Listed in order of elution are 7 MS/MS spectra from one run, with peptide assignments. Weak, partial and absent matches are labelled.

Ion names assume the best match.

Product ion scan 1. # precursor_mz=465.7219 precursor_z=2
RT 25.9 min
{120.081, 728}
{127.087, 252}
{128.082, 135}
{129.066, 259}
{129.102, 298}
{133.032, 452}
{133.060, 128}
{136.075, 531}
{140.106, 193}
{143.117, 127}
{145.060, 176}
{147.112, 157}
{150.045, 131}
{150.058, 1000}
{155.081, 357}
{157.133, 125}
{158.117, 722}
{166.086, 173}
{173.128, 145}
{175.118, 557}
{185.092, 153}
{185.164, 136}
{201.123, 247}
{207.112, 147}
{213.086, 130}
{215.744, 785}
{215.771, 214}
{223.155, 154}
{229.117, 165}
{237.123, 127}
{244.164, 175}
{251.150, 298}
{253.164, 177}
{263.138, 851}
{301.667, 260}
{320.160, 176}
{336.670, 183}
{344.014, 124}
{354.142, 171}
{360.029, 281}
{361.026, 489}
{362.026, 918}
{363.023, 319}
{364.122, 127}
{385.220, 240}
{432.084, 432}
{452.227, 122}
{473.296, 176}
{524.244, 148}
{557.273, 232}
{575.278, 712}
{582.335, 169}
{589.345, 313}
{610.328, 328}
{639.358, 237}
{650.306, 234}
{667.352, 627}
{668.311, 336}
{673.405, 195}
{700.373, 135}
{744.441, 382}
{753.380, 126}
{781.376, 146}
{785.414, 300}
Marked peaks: y1 +M = 150.06; y2 +L = 263.14; b2 +GS = 145.06; b5 +GIH = 452.23; b7 +TD = 668.31; b8 +L = 781.38
Sequences that fit:
  GSGIHTDLM 0.40

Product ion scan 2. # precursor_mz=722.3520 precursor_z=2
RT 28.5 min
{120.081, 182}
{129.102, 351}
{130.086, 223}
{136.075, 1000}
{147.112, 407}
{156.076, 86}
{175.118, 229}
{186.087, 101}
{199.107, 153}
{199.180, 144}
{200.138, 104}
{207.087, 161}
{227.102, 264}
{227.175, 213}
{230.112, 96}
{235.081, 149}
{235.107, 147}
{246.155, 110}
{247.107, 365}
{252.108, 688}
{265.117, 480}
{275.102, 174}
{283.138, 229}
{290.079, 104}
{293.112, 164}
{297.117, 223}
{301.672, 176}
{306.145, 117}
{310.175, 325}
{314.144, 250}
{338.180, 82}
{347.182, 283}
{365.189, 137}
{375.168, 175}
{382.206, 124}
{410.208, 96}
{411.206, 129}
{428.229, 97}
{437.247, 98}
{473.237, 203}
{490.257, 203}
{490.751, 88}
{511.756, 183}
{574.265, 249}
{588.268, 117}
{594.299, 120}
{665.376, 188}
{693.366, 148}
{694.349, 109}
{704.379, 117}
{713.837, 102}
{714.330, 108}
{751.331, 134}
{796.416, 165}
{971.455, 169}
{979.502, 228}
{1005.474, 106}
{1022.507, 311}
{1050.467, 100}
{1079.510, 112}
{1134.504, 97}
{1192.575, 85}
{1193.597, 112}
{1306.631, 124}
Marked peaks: y1 +K = 147.11; y2 +Y = 310.18; y3 +Y = 473.24; y4 +D = 588.27; y5 +Y = 751.33; y8 +TQV = 1079.51; y9 +L = 1192.58; y10 +N = 1306.63; b2 +HN = 252.11; b3 +L = 365.19; b5 +TQ = 594.30; b6 +V = 693.37; b6^2+ = 347.18; b8 +YD = 971.46; b9 +Y = 1134.50; y1-18 = 129.10; y1-17 = 130.09; b2-17 = 235.08; b6-18^2+ = 338.18; parent-17^2+ = 713.84; imm Y = 136.08
Sequences that fit:
  HNLTQVYDYYK 0.99
Error: +4.4 ppm; Intensity explained: 41%; Cleavages seen: 9 of 10; Cleavage: one end was not made by the enzyme

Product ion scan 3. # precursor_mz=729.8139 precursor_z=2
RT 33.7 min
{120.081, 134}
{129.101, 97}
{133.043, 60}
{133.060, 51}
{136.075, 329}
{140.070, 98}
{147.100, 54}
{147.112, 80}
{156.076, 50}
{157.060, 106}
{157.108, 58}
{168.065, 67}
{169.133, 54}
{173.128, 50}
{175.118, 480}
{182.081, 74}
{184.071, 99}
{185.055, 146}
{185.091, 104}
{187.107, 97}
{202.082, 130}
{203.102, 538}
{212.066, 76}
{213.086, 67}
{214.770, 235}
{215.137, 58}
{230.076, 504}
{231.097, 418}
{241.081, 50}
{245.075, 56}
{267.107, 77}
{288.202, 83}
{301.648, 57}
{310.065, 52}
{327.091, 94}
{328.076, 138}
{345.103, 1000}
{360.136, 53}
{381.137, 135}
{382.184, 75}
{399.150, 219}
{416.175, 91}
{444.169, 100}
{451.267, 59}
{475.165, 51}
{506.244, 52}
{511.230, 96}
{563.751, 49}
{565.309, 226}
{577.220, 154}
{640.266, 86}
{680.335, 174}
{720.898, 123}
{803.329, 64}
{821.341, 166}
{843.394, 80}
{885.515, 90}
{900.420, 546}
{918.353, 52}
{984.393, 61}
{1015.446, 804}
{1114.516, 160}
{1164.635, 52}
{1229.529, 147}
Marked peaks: y1 +R = 175.12; y2 +I = 288.20; y3 +Y = 451.27; y4 +N = 565.31; y5 +D = 680.34; y6 +Y = 843.39; y7 +G = 900.42; y8 +D = 1015.45; y9 +V = 1114.52; y10 +D = 1229.53; b2 +NN(deam) = 230.08; b3 +D = 345.10; b4 +V = 444.17; y1-18 = 157.11; b2-18 = 212.07; b3-18 = 327.09; b3-17 = 328.08; a2 = 202.08; a4 = 416.18; imm Y = 136.08
Sequences that fit:
  NN(deam)DVDGYDNYIR 0.55
  N(deam)NDVDGYDNYIR 0.45
Same sequence; the site is what is uncertain.

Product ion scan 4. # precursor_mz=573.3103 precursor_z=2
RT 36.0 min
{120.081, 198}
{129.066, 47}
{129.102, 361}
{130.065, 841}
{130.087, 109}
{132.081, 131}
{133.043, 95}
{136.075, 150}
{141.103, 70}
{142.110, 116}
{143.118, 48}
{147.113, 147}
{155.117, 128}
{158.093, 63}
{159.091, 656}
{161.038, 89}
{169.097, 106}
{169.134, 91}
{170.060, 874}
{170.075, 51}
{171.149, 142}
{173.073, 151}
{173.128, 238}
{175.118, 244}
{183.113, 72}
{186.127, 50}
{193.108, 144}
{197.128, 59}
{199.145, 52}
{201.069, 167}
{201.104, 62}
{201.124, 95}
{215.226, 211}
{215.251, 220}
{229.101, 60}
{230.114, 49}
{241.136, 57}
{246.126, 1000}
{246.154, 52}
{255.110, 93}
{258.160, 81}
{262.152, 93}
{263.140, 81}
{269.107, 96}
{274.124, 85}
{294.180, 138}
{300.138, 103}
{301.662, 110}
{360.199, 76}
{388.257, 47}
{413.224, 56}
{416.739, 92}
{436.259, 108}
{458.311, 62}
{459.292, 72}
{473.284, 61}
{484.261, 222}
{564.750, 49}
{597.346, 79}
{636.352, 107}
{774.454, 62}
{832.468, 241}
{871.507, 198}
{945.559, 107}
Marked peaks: y1 +K = 147.11; y3 +IQ = 388.26; y4 +A = 459.29; y7 +AMI = 774.45; y8 +P = 871.51; y8^2+ = 436.26; b2 +C(cam)I = 274.12; y1-18 = 129.10; y1-17 = 130.09; a1 = 133.04; a2 = 246.13
Sequences that fit:
  C(cam)IPAMIAIQK via the M+1 peak 0.55

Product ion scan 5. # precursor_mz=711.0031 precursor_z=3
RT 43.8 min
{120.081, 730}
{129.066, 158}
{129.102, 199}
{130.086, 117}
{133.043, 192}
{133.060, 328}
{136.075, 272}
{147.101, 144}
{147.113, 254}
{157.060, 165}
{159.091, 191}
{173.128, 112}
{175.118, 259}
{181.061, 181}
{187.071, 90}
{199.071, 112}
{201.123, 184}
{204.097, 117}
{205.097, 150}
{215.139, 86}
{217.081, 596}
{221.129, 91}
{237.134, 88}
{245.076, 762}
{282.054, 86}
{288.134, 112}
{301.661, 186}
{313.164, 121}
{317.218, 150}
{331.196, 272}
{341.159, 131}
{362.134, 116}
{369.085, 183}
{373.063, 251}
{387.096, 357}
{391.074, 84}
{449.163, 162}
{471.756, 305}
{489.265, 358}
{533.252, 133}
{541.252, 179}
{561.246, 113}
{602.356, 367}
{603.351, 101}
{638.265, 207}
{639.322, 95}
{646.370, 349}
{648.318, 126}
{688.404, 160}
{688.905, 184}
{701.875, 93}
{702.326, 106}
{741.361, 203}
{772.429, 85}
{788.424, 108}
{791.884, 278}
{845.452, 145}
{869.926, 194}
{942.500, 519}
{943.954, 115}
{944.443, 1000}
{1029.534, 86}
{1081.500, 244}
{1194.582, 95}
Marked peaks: y1 +R = 175.12; y8 = 944.44; y9 +H = 1081.50; y9^2+ = 541.25; y10 +L = 1194.58; y11^2+ +T = 648.32; y12^2+ +W = 741.36; y13^2+ +T = 791.88; y15^2+ +GV = 869.93; b2 +DE = 245.08; b4 +FG = 449.16; a2 = 217.08; imm F = 120.08; imm W = 159.09
Sequences that fit:
  DEFGVTWTLHPESNINDR via the M+1 peak 0.99
Intensity explained: 37%; Cleavages seen: 10 of 17

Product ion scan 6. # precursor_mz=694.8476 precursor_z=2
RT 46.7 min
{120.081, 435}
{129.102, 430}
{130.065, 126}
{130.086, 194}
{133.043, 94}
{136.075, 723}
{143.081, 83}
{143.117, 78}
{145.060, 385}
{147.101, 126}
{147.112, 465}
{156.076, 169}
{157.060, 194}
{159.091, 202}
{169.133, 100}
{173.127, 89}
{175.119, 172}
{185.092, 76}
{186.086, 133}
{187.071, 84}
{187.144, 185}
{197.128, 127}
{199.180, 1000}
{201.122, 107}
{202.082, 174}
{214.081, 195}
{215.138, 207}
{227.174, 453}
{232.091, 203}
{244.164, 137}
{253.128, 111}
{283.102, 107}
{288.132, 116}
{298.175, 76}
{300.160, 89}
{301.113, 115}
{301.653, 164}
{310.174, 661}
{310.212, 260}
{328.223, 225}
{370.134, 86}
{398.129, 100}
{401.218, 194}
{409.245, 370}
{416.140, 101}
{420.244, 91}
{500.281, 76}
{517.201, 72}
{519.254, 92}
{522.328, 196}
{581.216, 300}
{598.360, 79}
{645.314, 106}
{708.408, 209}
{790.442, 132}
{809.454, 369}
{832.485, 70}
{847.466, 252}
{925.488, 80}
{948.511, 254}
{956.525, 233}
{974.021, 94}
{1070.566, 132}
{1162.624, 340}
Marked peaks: y1 +K = 147.11; y2 +Y = 310.17; y3 +V = 409.25; y4 +L = 522.33; y5 +W = 708.41; y6 +T = 809.45; y7 +F = 956.53; y8 +N = 1070.57; b2 +SG = 145.06; b3 +S = 232.09; y1-18 = 129.10; y1-17 = 130.09; b3-18 = 214.08; b4-18 = 301.11; b5-17 = 416.14; internal TWL = 401.22; imm F = 120.08; imm Y = 136.08; imm W = 159.09
Sequences that fit:
  SGSSNFTWLVYK 0.99
Error: +2.5 ppm; Intensity explained: 44%; Cleavages seen: 10 of 11; Cleavage: one end was not made by the enzyme

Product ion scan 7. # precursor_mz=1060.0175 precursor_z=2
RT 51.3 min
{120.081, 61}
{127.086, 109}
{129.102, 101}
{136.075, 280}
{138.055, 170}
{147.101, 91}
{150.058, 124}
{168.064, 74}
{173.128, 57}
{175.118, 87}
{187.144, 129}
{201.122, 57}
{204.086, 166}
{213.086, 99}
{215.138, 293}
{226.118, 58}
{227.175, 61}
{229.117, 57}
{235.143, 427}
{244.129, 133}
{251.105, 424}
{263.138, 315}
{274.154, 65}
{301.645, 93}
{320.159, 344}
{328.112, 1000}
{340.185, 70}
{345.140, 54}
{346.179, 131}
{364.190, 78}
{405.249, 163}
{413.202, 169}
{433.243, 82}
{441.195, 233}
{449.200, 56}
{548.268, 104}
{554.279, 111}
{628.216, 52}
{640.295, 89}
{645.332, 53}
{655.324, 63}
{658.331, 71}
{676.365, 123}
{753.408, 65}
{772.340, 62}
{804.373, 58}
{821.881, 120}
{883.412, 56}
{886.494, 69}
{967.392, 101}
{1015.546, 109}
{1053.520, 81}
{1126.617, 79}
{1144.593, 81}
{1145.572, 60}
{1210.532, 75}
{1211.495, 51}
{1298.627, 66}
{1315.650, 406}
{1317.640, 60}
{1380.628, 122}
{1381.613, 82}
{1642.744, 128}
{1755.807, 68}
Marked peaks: y1 +M = 150.06; y2 +T = 251.11; y3 +L = 364.19; y7 = 804.37; b2 +VY = 263.14; b3 +G = 320.16; b4 +I = 433.24; b5 +D = 548.27; b6 +K = 676.37; b8 +PL = 886.49; b9 +E = 1015.55; b10 +E = 1144.59; b12 +GN = 1315.65; b12^2+ = 658.33; b15 +PDD = 1642.74; b15^2+ = 821.88; y3-18 = 346.18; b12-17 = 1298.63; a2 = 235.14; a4 = 405.25; internal LT-28 = 187.14; internal ID-28 = 201.12; internal PD = 213.09; internal LT = 215.14; internal IL = 227.18; internal ID = 229.12; internal DK = 244.13; internal PDD = 328.11; internal PLE = 340.19; internal PDDI = 441.20; internal YGID = 449.20; internal PDDIL = 554.28; internal PLEEGN = 640.30; internal PDDILT = 655.32; imm Y = 136.08
Sequences that fit:
  VYGIDKPLEEGNPDDILTM 0.99
Error: +0.6 ppm; Intensity explained: 72%; Cleavages seen: 13 of 18; Cleavage: one end was not made by the enzyme

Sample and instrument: Proteolysis was carried out with trypsin. The peptide ions were fragmented by HCD; the mass spectrometer was Q Exactive HF.